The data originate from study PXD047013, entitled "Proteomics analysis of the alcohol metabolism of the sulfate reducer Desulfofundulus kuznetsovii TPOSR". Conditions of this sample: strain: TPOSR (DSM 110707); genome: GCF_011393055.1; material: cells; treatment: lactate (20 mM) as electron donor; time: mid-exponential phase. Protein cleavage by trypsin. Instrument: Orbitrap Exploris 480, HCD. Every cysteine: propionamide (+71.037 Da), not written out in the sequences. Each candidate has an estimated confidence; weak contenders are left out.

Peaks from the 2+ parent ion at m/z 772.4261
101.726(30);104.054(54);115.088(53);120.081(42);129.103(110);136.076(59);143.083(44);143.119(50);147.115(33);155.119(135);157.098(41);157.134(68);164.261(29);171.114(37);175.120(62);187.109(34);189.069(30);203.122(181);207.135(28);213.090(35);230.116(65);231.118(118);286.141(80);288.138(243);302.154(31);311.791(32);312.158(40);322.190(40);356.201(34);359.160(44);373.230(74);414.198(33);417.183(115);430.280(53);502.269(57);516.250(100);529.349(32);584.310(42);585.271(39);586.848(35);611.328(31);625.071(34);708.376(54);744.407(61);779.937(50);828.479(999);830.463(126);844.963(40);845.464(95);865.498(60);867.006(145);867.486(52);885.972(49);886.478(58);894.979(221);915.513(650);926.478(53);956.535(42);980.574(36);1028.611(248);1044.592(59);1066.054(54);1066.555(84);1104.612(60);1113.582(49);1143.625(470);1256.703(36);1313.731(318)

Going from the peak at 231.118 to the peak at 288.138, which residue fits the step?
Between the peaks lies a gap of 57.020, matching glycine (G), for which the residue mass is 57.021.

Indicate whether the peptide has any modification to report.
No reportable modification.

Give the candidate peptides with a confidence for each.
  VMGLDLSPAMVAIAR: 0.99

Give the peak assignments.
104.054,immonium M
143.119,internal GL-CO
171.114,internal GL
175.120,y1
189.069,internal MG
203.122,a2
231.118,b2
286.141,internal GLD
288.138,b3
302.154,internal MGL
417.183,internal MGLD
430.280,y4
516.250,b5
529.349,y5
611.328,b6-H2O
828.479,y8
915.513,y9
1143.625,y11
1256.703,y12
1313.731,y13

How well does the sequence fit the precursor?
Calculated m/z: 772.4204; error: +7.4 ppm.

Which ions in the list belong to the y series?
y1, y4, y5, y8, y9, y11, y12 and y13.

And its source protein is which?
Methyltransferase domain-containing protein (SAMN02745219_00939, A0A1M6DK04, Desulfofundulus thermosubterraneus), residues 62 to 76.